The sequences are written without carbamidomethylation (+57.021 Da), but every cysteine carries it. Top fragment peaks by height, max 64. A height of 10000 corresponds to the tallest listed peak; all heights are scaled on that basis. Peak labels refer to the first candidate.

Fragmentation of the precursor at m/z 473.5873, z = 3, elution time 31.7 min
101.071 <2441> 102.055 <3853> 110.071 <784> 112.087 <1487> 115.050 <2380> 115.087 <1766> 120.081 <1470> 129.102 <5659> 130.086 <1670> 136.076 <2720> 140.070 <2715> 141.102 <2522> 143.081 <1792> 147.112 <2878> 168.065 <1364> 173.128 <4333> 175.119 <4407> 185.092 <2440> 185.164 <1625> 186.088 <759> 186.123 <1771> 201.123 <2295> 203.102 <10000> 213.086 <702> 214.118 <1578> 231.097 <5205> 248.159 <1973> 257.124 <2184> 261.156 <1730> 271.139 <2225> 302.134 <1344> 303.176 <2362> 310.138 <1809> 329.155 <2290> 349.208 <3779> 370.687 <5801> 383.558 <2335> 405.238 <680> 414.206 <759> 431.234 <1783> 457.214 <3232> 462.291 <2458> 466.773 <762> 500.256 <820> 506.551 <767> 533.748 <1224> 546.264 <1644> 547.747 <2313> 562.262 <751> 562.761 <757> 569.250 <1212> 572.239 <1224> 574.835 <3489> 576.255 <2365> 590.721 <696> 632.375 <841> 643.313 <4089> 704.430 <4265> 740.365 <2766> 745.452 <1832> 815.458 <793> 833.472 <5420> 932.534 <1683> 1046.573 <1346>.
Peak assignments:
147.112: y1 +K
248.159: y2 +T
349.208: y3 +T
462.291: y4 +I
704.430: y5 +K[GG]
833.472: y6 +E
932.534: y7 +V
466.773: y7^2
1046.573: y8 +N
231.097: b2 +TE
302.134: b3 +A
129.102: y1-H2O
130.086: y1-NH3
815.458: y6-H2O
213.086: b2-H2O
569.250: b6-NH3
203.102: a2
257.124: internal-AAN
102.055: imm. E
Rank 1: TEAANVEK[GG]ITTK [99%]
PTMs: a diglycine remnant of ubiquitin on K8 | Bonds covered: 10 of 11 | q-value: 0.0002 | Protein: Regulator of nonsense transcripts 1 (Upf1, Q9EPU0) | Precursor neutral mass: 1417.740 Da | Stretches of unproven order: T1-E2

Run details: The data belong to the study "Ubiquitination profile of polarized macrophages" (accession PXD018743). The sample analysed here came from Mus musculus. Sample details: material: macrophages; treatment: interleukin-4; extract: K-ε-GG ubiquitin remnant peptide enrichment. The protein sample was treated with trypsin for digestion. Setup: Q Exactive, HCD.